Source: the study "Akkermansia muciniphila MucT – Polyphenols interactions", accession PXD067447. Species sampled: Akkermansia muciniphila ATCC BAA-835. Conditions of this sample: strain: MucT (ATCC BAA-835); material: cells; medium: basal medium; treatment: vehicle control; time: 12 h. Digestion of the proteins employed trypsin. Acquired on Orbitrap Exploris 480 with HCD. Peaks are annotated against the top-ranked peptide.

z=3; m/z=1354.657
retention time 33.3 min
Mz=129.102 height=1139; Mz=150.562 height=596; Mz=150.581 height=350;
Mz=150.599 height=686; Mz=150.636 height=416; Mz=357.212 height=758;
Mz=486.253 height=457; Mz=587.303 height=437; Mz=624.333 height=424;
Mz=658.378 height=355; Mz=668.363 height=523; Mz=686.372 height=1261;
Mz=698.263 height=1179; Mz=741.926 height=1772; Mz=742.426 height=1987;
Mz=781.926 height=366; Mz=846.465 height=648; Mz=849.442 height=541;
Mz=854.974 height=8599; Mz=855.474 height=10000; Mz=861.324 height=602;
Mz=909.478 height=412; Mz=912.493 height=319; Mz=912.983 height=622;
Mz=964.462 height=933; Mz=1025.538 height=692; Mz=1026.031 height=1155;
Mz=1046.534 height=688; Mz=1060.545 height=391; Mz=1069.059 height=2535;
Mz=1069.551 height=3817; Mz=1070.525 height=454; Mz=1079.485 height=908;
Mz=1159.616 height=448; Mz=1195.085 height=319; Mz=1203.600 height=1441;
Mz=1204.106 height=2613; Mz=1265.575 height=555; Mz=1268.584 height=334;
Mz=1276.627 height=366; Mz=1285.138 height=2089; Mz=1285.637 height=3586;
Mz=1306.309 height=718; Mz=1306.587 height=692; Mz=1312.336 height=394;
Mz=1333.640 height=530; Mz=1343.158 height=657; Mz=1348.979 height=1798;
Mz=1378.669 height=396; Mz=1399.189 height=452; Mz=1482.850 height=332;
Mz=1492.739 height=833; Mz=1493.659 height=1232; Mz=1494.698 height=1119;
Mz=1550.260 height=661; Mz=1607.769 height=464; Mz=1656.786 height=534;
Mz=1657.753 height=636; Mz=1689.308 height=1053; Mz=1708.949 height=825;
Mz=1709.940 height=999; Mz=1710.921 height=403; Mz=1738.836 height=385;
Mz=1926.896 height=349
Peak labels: 129.102 [y1-H2O+], 357.212 [b3+], 486.253 [b4+], 587.303 [b5+], 624.333 [y5+], 658.378 [a6+], 668.363 [b6-H2O+], 686.372 [b6+], 741.926 [y12++], 742.426 [y12++ M+1], 846.465 [y14-NH3++], 849.442 [b7+], 854.974 [y14++], 855.474 [y14++ M+1], 909.478 [y7+], 912.493 [y15++], 964.462 [b8+], 1025.538 [y17++], 1026.031 [y17++ M+1], 1046.534 [y8+], 1060.545 [y18-NH3++], 1069.059 [y18++], 1079.485 [b9+], 1159.616 [y9+], 1195.085 [y21-NH3++], 1203.600 [y21++], 1204.106 [y21++ M+1], 1265.575 [b11+], 1276.627 [y22-NH3++], 1285.138 [y22++], 1285.637 [y22++ M+1], 1333.640 [y23-H2O++], 1348.979 [p-NH3+++], 1378.669 [b12+], 1399.189 [y24++], 1482.850 [y12+], 1656.786 [b14+], 1708.949 [y14+], 1709.940 [y14+ M+1]
Candidate peptides:
  KLDETVYDDSVLDYPGDSPEDPEPLLIHRESYNLK | almost certain, 99%
Elemental formula: C180H273N43O64; Theoretical neutral mass: 4060.9430 Da; Matched intensity: 74%; Cleavages seen: 20 of 34; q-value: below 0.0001; Protein: Ribosome hibernation promoting factor (Amuc_0999, B2UQU2); Location: 114-148; Protein's organism: Akkermansia muciniphila; Measured neutral mass: 4060.949 Da; Order not fixed by the main ion series: K1-D3, S10-V11, P15-D17, P19-E20, P22-E23, P24-L26, R29-E30, S31-K35